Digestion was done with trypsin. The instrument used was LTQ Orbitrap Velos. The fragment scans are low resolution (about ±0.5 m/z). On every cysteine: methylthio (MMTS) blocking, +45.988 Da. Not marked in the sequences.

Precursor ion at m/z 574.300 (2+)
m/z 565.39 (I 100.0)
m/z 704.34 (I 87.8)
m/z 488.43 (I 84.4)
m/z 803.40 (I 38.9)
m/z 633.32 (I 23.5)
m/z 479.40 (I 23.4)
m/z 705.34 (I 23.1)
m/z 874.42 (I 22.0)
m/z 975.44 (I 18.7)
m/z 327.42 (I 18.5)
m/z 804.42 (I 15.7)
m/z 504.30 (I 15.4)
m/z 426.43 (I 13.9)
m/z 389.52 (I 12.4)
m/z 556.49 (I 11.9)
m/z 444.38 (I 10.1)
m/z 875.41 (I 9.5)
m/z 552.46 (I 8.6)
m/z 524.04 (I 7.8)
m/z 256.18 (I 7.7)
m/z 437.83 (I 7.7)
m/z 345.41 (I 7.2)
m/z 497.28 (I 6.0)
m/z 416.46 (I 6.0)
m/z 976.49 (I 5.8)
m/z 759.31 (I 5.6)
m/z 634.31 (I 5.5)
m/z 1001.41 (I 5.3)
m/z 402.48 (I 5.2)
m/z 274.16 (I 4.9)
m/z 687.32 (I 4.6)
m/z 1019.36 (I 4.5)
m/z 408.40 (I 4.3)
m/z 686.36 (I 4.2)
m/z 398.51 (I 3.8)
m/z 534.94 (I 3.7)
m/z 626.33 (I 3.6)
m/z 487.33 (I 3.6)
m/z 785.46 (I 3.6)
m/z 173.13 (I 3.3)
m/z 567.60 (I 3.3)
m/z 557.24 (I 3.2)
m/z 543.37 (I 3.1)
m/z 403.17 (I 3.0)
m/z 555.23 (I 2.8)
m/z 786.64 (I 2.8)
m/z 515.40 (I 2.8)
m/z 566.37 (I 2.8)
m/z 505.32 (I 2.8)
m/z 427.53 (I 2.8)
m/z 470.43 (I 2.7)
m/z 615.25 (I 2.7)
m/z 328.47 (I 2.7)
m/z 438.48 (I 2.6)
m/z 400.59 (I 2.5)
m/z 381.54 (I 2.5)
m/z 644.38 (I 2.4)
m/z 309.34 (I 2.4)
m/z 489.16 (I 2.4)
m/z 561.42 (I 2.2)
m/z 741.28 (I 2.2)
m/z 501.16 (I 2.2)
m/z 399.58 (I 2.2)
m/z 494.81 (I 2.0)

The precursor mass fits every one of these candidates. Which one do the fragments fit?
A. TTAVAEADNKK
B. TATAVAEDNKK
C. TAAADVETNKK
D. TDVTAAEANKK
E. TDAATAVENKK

(B)
The b and y ions that match come to 12 for A, 20 for B, 8 for C, 7 for D and 6 for E.

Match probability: 99%
Labelled peaks: 173.13: b2, 256.18: b3-H2O, 274.16: b3, 444.38: b5, 479.40: y9-H2O++, 488.43: y9++, 497.28: b6-H2O, 504.30: y4, 505.32: y4 M+1, 565.39: precursor-H2O++, 615.25: y5-H2O, 626.33: b7-H2O, 633.32: y5, 634.31: y5 M+1, 644.38: b7, 686.36: y6-H2O, 687.32: y6-NH3, 704.34: y6, 705.34: y6 M+1, 741.28: b8-H2O, 759.31: b8, 785.46: y7-H2O, 803.40: y7, 804.42: y7 M+1, 874.42: y8, 875.41: y8 M+1, 975.44: y9, 976.49: y9 M+1, 1001.41: b10